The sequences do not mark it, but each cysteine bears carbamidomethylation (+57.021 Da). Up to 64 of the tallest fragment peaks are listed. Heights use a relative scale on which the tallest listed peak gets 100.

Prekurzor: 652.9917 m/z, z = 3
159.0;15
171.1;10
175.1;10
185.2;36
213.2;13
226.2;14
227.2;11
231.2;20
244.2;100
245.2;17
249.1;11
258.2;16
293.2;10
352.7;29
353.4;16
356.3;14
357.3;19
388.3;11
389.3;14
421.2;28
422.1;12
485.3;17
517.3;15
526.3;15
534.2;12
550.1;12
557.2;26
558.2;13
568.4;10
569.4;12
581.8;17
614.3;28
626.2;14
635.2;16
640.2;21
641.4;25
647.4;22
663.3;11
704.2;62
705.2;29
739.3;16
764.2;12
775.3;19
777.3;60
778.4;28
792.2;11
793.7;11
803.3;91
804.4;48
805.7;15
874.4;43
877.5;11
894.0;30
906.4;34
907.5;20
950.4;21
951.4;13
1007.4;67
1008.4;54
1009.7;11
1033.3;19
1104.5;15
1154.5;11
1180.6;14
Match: KLEEGM(ox)VFTEYEQIPK
Estimated probability: 99%
Mods: oxidation on M6 | Molecular formula: C88H137N19O29S | Error: -0.9 ppm | Bonds covered: 11 of 15 | Source protein: Tyrosine-protein phosphatase non-receptor type 14 (PTPN14, Q15678) | Species: Homo sapiens | Neutral mass: 1955.953 Da
What each peak is: 244.2 [y2] | 352.7 [b6^2] | 357.3 [y3] | 389.3 [y6^2] | 485.3 [y4] | 517.3 [b9-H2O^2] | 526.3 [b9^2] | 557.2 [b5] | 581.8 [b10-H2O^2] | 614.3 [y5] | 663.3 [b11-H2O^2] | 704.2 [b6] | 705.2 [b6 iso1] | 775.3 [a7] | 777.3 [y6] | 778.4 [y6 iso1] | 793.7 [y13^2] | 803.3 [b7] | 804.4 [b7 iso1] | 906.4 [y7] | 907.5 [y7 iso1] | 950.4 [b8] | 951.4 [b8 iso1] | 1007.4 [y8] | 1008.4 [y8 iso1] | 1154.5 [y9] | 1180.6 [b10]

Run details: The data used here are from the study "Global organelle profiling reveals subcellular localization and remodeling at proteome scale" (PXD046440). Species in the dataset: Homo sapiens and Human coronavirus OC43. Proteins were subjected to digestion with trypsin. The peptide ions were fragmented by HCD; the mass spectrometer was Orbitrap Fusion Lumos. MS2 resolution: low (0.5 m/z tolerance).